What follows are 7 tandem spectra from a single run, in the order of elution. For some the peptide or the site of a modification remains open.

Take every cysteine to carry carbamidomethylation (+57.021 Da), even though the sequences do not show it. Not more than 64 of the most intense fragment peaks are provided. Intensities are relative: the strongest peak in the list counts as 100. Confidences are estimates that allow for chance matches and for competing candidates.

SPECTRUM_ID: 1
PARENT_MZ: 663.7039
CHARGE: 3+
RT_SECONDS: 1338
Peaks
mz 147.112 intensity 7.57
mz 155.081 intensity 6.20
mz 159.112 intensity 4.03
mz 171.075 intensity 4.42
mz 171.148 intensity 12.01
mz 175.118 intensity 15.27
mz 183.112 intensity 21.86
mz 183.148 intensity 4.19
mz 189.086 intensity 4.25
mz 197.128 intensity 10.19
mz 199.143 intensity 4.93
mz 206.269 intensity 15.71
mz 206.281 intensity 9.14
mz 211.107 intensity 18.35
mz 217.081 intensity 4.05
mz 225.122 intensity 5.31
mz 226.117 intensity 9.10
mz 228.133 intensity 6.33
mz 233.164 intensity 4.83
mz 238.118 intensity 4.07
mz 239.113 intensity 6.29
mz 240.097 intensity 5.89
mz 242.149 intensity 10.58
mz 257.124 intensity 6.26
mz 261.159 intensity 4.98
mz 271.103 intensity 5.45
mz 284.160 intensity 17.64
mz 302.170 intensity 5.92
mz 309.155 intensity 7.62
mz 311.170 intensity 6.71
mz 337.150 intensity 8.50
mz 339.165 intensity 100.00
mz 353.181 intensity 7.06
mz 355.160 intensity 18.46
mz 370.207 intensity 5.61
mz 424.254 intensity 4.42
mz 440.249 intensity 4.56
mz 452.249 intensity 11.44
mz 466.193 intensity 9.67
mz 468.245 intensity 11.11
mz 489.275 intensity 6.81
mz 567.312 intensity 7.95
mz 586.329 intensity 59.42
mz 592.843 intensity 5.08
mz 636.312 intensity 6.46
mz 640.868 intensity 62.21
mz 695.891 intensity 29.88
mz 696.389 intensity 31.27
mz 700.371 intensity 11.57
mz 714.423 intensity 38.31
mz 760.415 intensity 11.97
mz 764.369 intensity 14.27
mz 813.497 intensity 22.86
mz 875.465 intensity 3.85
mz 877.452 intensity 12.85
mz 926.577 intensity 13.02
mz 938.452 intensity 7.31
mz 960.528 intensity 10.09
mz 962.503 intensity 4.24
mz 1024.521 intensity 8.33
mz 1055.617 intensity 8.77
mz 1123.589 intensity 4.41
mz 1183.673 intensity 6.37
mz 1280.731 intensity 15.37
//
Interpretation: AAAVAAAAAM[Oxidation]RSRILQVSSK isolated at M+1
Reliability: 35%
Next best: IEAHGKIYKLTVLNMMK, probability 5%
More than one peptide fits the precursor and some of the fragments.
Identified fragments (first sequence): 696.389 is y12^2+, 147.112 is y1

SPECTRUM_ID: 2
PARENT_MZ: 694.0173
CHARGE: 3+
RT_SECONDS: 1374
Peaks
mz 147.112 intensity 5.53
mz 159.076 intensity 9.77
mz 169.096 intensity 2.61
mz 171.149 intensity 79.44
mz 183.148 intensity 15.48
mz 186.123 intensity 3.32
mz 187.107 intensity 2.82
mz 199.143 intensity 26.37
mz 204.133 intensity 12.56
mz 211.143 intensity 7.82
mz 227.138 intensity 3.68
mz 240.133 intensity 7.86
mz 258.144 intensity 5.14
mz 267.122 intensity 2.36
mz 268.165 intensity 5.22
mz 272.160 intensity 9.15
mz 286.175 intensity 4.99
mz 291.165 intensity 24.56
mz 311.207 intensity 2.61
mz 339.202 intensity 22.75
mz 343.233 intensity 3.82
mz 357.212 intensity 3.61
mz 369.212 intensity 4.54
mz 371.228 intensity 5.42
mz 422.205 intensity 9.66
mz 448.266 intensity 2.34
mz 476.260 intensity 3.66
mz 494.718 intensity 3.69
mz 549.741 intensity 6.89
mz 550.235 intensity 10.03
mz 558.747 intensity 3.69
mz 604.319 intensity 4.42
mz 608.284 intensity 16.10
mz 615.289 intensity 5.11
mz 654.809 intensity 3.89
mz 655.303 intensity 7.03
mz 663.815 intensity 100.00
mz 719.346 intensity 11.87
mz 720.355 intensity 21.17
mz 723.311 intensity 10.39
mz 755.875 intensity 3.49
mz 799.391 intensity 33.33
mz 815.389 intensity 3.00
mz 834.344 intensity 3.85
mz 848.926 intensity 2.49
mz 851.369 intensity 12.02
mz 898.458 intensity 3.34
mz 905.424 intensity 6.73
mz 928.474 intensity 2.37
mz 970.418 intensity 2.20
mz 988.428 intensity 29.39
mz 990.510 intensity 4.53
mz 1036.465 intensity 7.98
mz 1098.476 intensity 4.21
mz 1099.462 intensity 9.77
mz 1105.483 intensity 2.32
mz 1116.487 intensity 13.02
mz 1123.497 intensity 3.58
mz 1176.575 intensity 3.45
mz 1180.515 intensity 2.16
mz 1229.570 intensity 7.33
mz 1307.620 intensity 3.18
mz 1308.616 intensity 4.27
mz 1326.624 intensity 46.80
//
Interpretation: unknown

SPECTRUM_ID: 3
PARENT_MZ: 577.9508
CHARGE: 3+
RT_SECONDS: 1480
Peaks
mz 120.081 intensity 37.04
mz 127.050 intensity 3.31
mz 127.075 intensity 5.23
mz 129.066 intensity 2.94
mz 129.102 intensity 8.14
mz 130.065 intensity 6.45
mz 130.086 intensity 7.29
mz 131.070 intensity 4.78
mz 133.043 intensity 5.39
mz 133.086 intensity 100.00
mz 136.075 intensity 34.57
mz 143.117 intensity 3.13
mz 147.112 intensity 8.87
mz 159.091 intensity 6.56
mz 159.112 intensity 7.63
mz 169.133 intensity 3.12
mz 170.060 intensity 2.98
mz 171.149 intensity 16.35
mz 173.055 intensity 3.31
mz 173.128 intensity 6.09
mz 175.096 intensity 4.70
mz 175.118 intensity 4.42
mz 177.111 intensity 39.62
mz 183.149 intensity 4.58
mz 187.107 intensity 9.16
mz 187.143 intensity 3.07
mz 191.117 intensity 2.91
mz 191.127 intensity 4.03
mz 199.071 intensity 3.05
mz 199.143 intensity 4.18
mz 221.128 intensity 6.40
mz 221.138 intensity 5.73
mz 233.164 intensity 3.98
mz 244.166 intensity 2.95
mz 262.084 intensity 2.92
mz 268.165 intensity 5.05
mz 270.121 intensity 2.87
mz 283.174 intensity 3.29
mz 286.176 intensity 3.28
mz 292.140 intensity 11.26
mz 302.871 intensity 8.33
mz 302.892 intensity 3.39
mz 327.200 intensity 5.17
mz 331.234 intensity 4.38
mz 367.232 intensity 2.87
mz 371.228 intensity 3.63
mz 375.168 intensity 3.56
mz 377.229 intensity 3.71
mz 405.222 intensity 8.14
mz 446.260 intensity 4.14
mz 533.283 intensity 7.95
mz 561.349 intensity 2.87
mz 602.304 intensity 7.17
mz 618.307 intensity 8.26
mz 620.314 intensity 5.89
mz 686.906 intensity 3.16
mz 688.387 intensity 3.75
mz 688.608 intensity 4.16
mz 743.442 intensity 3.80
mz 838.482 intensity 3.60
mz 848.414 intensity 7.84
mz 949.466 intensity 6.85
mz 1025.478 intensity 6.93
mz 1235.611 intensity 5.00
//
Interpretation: [Delta:H(2)C(2)]-HQIQSYTCEIDALK
Reliability: 90%
Next best: nothing close
Bond coverage: 10 of 13
Identified fragments: 136.075 is imm(Y), 292.140 is b2, 147.112 is y1, 405.222 is b3, 129.102 is y1-H2O, 533.283 is b4, 848.414 is y7, 130.086 is y1-NH3, 602.304 is b5-H2O, 949.466 is y8, 620.314 is b5, 133.043 is imm(C(cam)), 331.234 is y3, 446.260 is y4, 688.387 is y6, 377.229 is a3

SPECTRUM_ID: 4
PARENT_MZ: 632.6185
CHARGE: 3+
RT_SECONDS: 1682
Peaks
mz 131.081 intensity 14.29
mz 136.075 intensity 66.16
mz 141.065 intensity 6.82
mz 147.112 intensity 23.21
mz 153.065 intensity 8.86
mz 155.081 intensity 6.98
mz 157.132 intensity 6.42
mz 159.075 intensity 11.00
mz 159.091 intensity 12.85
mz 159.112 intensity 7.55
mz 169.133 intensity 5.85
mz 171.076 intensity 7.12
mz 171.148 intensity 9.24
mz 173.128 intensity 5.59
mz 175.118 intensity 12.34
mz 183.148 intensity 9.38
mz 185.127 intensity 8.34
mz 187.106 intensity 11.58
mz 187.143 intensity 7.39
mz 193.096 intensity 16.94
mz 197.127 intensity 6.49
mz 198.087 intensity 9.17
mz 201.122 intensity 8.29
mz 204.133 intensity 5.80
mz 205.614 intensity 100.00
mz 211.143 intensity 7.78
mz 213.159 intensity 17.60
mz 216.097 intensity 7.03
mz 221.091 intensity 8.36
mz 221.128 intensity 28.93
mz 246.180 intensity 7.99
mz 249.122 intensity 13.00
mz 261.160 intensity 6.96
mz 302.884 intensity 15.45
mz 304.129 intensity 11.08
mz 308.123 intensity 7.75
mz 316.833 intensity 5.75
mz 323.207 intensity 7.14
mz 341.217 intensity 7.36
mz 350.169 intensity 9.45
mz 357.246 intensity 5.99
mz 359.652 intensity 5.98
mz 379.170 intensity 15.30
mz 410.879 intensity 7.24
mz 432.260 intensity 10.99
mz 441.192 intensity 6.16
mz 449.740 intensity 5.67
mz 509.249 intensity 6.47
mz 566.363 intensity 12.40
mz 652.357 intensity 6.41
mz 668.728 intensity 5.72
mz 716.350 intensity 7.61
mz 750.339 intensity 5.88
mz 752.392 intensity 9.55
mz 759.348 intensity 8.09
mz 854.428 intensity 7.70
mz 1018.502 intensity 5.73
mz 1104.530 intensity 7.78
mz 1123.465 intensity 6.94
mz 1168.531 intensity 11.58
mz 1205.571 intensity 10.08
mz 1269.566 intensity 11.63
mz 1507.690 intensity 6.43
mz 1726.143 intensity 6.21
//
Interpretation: ASGYTFTSYW[Oxidation]M[Oxidation]HWVK
Reliability: 70%
Next best: nothing close
Identified fragments: 136.075 is imm(Y), 147.112 is y1, 131.081 is a2, 159.091 is imm(W), 1269.566 is y9, 1168.531 is y8, 159.075 is b2, 432.260 is y3, 1205.571 is y9-CH4SO, 350.169 is y5-NH3^2+, 198.087 is b3-H2O, 759.348 is y11^2+, 246.180 is y2, 1104.530 is y8-CH4SO, 308.123 is internal-SGY, 854.428 is y6-CH4SO, 716.350 is y5, 216.097 is b3, 141.065 is b2-H2O, 652.357 is y5-CH4SO, 750.339 is y11-H2O^2+

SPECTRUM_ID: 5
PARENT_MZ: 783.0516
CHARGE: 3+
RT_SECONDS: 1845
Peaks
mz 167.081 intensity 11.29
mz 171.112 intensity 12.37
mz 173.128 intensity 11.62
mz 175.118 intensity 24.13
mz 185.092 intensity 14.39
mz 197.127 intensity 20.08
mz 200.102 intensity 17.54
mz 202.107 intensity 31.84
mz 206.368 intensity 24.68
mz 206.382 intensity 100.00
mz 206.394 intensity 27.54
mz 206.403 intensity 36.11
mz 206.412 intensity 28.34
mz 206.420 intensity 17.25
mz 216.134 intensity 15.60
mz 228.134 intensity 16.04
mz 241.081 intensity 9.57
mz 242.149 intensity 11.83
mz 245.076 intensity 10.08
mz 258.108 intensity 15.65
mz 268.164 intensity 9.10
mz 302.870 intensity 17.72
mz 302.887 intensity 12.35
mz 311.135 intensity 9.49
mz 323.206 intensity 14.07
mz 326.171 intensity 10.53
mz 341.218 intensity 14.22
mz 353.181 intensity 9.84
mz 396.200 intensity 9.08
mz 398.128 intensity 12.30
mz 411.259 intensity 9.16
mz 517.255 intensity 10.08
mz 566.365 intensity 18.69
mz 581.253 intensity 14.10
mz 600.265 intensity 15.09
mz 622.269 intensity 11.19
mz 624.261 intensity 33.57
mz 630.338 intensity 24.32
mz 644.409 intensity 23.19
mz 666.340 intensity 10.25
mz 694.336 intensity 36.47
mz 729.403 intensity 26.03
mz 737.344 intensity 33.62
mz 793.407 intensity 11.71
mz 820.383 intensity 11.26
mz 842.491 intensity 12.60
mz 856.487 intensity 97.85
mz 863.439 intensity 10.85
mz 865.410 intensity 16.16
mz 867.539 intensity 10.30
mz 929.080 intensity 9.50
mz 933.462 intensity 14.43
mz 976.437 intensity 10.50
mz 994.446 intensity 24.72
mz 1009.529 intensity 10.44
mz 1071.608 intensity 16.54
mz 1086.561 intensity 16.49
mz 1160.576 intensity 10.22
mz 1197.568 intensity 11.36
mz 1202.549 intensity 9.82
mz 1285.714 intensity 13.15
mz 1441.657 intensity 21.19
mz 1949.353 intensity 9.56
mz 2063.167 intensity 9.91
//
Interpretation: IPIHN[Deamidated]EDITYDELVLMM[Oxidation]QR
Reliability: 50%
Next best: IPIHN[Deamidated]EDITYDELVLM[Oxidation]MQR, probability 35%
Localization is not certain.
Identified fragments (first sequence): 694.336 is y5, 729.403 is y6-CH4SO, 630.338 is y5-CH4SO, 175.118 is y1, 1441.657 is b12, 1086.561 is y9-CH4SO, 933.462 is b8, 581.253 is y4, 842.491 is y7-CH4SO, 793.407 is y6, 1197.568 is b10, 820.383 is b7, 517.255 is y4-CH4SO, 353.181 is b6^2+

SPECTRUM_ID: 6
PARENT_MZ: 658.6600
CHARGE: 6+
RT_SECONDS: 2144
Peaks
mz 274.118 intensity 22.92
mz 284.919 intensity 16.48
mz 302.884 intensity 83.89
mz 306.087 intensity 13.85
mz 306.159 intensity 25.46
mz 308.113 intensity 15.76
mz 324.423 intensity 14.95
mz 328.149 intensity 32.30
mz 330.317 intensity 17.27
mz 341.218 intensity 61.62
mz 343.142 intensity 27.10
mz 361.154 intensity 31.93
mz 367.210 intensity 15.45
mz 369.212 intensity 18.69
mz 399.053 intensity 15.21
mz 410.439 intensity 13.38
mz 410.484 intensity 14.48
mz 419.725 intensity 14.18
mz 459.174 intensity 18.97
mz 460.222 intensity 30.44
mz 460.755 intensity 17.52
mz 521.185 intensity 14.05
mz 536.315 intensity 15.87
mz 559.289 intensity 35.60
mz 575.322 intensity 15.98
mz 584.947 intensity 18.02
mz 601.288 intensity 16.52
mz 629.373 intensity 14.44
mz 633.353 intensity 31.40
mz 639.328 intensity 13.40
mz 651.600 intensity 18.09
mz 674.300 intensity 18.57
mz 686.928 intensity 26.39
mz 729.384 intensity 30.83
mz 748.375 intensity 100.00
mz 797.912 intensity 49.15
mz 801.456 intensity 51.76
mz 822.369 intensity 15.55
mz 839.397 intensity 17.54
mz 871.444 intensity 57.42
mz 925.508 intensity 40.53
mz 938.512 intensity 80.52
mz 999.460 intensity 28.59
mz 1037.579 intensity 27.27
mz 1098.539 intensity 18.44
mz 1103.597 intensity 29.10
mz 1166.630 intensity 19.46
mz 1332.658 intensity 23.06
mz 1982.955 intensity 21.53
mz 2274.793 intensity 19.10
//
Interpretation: VTCVVVDISKDDPEVQFSWFVDDVEVHTAQTKPR isolated at M+1
Reliability: 85%
Next best: nothing close
Formula: C175H269N45O57S
Bond coverage: 12 of 33
Identified fragments: 748.375 is y13^2+, 938.512 is y8, 871.444 is y15^2+, 801.456 is y7, 797.912 is y14^2+, 559.289 is b5, 361.154 is b3, 633.353 is y11^2+, 460.222 is b4, 1037.579 is y9, 343.142 is b3-H2O, 274.118 is internal-SW, 1166.630 is y10, 459.174 is internal-DDVE, 460.755 is y8-H2O^2+, 629.373 is y5

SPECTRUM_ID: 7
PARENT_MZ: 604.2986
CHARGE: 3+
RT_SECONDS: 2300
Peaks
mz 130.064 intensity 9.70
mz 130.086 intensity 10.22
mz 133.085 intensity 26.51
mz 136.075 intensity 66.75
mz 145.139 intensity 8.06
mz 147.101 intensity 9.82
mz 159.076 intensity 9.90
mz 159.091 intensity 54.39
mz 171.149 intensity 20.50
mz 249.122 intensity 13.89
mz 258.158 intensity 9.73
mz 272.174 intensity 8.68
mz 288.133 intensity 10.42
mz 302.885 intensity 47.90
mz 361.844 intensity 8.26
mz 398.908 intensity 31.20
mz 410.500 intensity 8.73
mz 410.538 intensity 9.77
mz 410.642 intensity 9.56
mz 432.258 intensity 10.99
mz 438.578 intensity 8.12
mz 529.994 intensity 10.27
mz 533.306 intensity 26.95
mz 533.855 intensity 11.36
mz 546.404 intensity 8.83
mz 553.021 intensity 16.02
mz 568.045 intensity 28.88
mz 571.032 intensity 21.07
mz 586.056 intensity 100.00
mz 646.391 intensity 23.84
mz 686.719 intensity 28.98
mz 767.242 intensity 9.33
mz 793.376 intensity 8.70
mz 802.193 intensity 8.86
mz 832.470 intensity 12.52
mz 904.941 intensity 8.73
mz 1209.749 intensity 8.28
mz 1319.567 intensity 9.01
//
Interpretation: ASGYTFTSYWITWVK isolated at M+1
Reliability: 90%
Next best: nothing close
Formula: C89H120N18O23
Bond coverage: 5 of 14
Identified fragments: 136.075 is imm(Y), 159.091 is imm(W), 533.306 is y4, 646.391 is y5, 832.470 is y6, 432.258 is y3, 130.086 is y1-NH3, 159.076 is b2

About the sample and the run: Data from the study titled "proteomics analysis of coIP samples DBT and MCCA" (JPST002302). The sample originates from Mus musculus. Sample details: genotype: wild type; treatment: IgG control pull-down. Proteolysis: trypsin. Which instrument and fragmentation? Q Exactive and HCD.